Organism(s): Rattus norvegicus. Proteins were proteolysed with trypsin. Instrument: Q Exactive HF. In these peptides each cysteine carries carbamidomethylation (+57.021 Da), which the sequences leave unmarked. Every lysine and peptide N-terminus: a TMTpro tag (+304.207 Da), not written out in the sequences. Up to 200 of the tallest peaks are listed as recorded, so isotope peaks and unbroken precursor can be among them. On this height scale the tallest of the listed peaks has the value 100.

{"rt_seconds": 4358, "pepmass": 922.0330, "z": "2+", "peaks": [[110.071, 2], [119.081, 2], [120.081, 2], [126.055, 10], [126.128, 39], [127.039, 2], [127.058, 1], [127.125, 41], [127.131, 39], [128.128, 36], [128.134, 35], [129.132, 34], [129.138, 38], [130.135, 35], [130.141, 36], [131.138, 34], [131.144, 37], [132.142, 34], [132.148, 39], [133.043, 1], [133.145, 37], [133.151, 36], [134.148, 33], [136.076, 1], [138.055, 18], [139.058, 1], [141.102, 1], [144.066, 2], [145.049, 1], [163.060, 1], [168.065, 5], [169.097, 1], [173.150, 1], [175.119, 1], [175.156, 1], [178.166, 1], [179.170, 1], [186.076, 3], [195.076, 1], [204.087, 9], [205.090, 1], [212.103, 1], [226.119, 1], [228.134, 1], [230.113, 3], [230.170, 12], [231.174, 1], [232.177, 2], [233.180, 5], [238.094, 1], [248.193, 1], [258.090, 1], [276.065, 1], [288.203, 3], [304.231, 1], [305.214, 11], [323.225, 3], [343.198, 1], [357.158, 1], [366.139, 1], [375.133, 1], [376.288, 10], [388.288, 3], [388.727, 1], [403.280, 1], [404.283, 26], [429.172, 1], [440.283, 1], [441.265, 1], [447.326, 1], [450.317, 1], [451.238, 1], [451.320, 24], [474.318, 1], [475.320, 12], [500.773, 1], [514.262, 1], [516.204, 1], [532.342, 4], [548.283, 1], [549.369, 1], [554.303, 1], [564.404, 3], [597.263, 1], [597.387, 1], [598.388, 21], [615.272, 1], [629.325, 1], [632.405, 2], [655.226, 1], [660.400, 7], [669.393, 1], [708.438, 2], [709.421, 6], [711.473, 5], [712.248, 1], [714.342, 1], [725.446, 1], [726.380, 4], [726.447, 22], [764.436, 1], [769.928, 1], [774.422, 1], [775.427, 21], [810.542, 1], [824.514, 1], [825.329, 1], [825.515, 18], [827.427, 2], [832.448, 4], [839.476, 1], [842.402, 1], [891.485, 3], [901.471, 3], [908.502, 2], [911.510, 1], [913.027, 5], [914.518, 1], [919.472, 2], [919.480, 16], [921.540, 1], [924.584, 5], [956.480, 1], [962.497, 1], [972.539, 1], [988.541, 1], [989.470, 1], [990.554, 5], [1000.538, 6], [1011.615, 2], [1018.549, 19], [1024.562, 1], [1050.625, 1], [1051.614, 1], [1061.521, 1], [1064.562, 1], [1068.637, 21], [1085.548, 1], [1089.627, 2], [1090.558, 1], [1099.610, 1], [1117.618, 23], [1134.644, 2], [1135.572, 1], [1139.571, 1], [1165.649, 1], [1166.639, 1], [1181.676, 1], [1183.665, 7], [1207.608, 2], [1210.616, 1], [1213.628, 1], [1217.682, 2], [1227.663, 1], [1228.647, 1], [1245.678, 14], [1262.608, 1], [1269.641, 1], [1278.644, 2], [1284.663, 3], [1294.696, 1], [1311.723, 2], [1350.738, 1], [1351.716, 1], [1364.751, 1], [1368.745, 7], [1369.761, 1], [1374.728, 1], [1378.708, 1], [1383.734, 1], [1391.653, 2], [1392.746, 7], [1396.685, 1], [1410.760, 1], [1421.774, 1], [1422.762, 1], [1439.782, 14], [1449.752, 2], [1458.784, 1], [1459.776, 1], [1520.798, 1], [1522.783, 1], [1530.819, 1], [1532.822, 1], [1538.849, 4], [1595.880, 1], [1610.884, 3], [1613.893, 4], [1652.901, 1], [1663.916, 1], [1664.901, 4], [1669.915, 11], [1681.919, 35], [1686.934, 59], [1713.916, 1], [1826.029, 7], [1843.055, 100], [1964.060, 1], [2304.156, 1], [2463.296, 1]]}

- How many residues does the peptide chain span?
  It contains 12 residues.

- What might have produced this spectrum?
  VAGQDGSVVQFK [secure]

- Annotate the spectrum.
  imm(F): 120.081
reporter: 126.128
reporter: 127.125
reporter: 127.131
reporter: 128.128
reporter: 128.134
reporter: 129.132
reporter: 129.138
reporter: 130.135
reporter: 130.141
reporter: 131.138
reporter: 131.144
reporter: 132.142
reporter: 132.148
reporter: 133.145
reporter: 133.151
reporter: 134.148
internal-VQ: 228.134
whole tag: 305.214
internal-GSVV: 343.198
a1: 376.288
b1: 404.283
a2: 447.326
y1: 451.320
b2: 475.320
b3: 532.342
y2: 598.388
a4: 632.405
b4: 660.400
y3-H2O: 708.438
y3-NH3: 709.421
y3: 726.447
b5: 775.427
y4: 825.515
b6: 832.448
a7: 891.485
b7-H2O: 901.471
p-H2O(2+): 913.027
b7: 919.480
y5: 924.584
a8: 990.554
b8-H2O: 1000.538
y6: 1011.615
b8: 1018.549
y7-H2O: 1050.625
y7-NH3: 1051.614
y7: 1068.637
a9: 1089.627
b9-H2O: 1099.610
b9: 1117.618
y8-H2O: 1165.649
y8: 1183.665
a10: 1217.682
b10-H2O: 1227.663
b10-NH3: 1228.647
b10: 1245.678
y9-NH3: 1294.696
y9: 1311.723
y10-H2O: 1350.738
y10-NH3: 1351.716
a11: 1364.751
y10: 1368.745
b11-H2O: 1374.728
b11: 1392.746
y11-H2O: 1421.774
y11-NH3: 1422.762
y11: 1439.782
p: 1843.055

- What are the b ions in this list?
  b1, b2, b3, b4, b5, b6, b7, b8, b9, b10 and b11.

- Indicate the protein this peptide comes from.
  Small ubiquitin-related modifier 3 (Sumo3, Q5XIF4), residues 21 to 32; it is shared, with other genes numbering 3.

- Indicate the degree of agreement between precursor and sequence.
  Computed m/z 922.0321, giving +1.0 ppm error.